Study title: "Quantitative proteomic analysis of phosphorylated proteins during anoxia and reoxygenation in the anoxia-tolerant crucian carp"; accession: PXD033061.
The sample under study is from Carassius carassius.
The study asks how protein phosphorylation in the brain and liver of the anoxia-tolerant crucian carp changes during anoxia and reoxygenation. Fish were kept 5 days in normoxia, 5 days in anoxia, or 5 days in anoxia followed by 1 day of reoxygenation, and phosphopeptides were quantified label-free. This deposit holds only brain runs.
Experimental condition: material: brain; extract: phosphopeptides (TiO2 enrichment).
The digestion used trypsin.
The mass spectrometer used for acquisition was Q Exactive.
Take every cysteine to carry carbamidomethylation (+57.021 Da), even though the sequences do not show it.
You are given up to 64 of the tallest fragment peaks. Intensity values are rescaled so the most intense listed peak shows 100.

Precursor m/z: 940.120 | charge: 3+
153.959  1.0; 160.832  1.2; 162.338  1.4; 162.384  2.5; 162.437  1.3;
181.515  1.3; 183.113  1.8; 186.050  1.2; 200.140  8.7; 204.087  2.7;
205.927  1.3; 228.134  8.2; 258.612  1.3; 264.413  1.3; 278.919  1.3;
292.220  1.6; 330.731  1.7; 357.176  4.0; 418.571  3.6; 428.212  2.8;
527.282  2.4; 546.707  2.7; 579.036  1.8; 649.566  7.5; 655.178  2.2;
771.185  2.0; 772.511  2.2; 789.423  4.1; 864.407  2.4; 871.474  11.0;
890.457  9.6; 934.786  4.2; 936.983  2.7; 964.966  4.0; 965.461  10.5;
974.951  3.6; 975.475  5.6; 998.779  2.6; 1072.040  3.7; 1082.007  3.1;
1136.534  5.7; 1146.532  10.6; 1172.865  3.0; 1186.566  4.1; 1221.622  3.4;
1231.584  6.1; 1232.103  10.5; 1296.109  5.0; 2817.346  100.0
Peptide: NLEAVETLGSTSTICSDKTGTLTQNR, carrying a sodium ion in place of a proton (+21.982 Da) at an undetermined site (confidence 0.40)
Ions assigned:
153.959  1.0 "unknown"; 160.832  1.2 "unknown"; 162.338  1.4 "unknown"; 162.384  2.5 "unknown"; 162.437  1.3 "unknown";
181.515  1.3 "unknown"; 183.113  1.8 "unknown"; 186.050  1.2 "unknown"; 200.140  8.7 "a2"; 204.087  2.7 "unknown";
205.927  1.3 "unknown"; 228.134  8.2 "b2"; 258.612  1.3 "unknown"; 264.413  1.3 "unknown"; 278.919  1.3 "unknown";
292.220  1.6 "unknown"; 330.731  1.7 "unknown"; 357.176  4.0 "b3"; 418.571  3.6 "unknown"; 428.212  2.8 "b4";
527.282  2.4 "b5"; 546.707  2.7 "unknown"; 579.036  1.8 "unknown"; 649.566  7.5 "unknown"; 655.178  2.2 "unknown";
771.185  2.0 "unknown"; 772.511  2.2 "unknown"; 789.423  4.1 "y7"; 864.407  2.4 "y24^3"; 871.474  11.0 "unknown";
890.457  9.6 "y8"; 934.786  4.2 "unknown"; 936.983  2.7 "unknown"; 964.966  4.0 "b18^2"; 965.461  10.5 "unknown";
974.951  3.6 "y18^2"; 975.475  5.6 "unknown"; 998.779  2.6 "unknown"; 1072.040  3.7 "unknown"; 1082.007  3.1 "y20^2";
1136.534  5.7 "unknown"; 1146.532  10.6 "y21^2"; 1172.865  3.0 "unknown"; 1186.566  4.1 "unknown"; 1221.622  3.4 "unknown";
1231.584  6.1 "y23^2"; 1232.103  10.5 "unknown"; 1296.109  5.0 "y24^2"; 2817.346  100.0 "unknown"